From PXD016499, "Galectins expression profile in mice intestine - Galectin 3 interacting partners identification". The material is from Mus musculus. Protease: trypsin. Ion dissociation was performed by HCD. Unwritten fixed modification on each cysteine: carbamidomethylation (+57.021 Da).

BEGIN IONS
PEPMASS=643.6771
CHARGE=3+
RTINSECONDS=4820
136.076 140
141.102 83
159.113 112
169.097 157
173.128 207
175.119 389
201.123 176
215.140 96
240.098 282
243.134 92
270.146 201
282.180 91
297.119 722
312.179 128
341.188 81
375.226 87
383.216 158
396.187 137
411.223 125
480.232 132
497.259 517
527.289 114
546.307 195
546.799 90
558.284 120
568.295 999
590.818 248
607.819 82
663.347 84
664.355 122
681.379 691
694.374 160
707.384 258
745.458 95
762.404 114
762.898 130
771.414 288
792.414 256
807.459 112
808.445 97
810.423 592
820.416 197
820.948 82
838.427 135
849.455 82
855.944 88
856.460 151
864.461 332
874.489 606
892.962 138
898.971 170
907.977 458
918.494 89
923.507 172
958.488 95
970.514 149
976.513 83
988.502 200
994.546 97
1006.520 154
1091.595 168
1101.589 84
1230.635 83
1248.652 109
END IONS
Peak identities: -
Leading candidate: none found